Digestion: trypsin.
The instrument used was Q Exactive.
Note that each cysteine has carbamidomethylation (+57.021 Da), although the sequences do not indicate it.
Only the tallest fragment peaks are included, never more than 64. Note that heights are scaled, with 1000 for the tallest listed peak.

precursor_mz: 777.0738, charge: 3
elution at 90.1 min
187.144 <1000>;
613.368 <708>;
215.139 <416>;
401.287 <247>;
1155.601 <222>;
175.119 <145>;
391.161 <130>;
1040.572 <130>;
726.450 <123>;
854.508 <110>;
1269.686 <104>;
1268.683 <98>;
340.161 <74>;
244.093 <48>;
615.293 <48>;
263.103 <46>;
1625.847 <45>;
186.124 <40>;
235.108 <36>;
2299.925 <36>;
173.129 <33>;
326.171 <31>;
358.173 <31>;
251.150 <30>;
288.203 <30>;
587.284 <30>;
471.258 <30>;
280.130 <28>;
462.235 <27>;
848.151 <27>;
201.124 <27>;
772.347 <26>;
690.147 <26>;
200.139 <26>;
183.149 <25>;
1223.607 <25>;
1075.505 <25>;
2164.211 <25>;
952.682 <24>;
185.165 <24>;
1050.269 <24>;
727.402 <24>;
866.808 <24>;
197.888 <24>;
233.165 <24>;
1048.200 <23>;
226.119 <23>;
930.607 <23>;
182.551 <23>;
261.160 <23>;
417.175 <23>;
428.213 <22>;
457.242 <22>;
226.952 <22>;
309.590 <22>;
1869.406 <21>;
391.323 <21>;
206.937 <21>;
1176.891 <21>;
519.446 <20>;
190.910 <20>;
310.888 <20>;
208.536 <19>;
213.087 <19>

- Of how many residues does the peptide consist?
  A total of 21 residues.

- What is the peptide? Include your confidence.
  TLFDQVGDGKIDGEQIPDLLR
Confidence: 99%

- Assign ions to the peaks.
    175.119 y1
  186.124 internal-GK
  187.144 a2
  213.087 internal-PD
  215.139 b2
  233.165 internal-LF-CO
  235.108 internal-FD-CO
  244.093 internal-DQ
  261.160 internal-LF
  263.103 internal-FD
  288.203 y2
  326.171 internal-IPD
  358.173 internal-GDGK
  391.161 internal-FDQ
  401.287 y3
  428.213 internal-GEQI
  587.284 b5-H2O
  613.368 y5
  726.450 y6
  727.402 y13++
  854.508 y7
  1040.572 y9
  1155.601 y10
  1268.683 y11
  1269.686 y11 isotope
  1625.847 y15

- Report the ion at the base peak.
  The annotation at m/z 187.144 is a2, which stands for the first 2 residues (TL), charge 1+, minus CO.

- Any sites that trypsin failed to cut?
  The count is 1, after K10.